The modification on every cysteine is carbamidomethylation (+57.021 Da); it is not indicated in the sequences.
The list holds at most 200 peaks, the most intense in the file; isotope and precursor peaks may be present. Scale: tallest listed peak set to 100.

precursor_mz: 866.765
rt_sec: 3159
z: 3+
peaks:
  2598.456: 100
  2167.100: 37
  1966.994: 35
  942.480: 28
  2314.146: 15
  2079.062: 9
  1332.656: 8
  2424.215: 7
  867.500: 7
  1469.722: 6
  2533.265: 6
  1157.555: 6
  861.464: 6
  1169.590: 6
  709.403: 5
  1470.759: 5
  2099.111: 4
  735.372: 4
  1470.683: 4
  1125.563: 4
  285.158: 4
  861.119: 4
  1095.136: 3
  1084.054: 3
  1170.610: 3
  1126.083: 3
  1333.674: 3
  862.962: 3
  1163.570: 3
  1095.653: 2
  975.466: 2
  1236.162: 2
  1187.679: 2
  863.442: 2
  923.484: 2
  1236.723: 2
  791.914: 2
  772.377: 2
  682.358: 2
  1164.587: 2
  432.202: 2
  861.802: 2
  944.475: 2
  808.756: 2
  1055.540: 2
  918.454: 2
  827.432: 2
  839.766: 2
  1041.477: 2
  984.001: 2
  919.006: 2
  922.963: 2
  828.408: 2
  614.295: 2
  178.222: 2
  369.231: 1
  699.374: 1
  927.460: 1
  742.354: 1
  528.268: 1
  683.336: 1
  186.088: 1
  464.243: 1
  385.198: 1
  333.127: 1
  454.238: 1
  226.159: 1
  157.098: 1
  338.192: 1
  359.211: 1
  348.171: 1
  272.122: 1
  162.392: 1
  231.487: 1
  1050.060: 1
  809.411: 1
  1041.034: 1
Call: VGQM(+15.99)SINQAAIHYNLPYSSLYGR
Conf.: 99%
Theoretical neutral mass: 2597.2697 Da; Explained intensity: 47%; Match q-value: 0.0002; Protein: Pipsqueak, isoform O (psq, A0A6M3Q7H0); Taxon: Drosophila melanogaster; Observed mass: 2597.273 Da; Order not shown by the fragments: V1-G2, S5-I6, N7-Q8, P16-Y17, S18-R23
Matched peaks: 2167.10 is y19 | 1966.99 is y17 | 942.48 is y8 | 2314.15 is y20 | 1332.66 is y11 | 2424.22 is y21-H2O | 1469.72 is y12 | 1157.56 is y20 2+ | 1169.59 is y10 | 735.37 is y12 2+ | 285.16 is b3 | 1084.05 is y19 2+ | 862.96 is y15 2+ | 975.47 is y17-NH3 2+ | 791.91 is y13 2+ | 772.38 is b14 2+ | 682.36 is y6 | 432.20 is b4 | 1055.54 is y9 | 918.45 is y16-NH3 2+ | 827.43 is y14 2+ | 984.00 is y17 2+ | 828.41 is y7-NH3 | 614.30 is b6-H2O | 927.46 is b9-H2O | 186.09 is int GQ | 333.13 is int GQM(+15.99) | 157.10 is b2

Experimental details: The sample was taken from Drosophila melanogaster. Peptides were generated by digestion with trypsin. Measured on Orbitrap Fusion Lumos.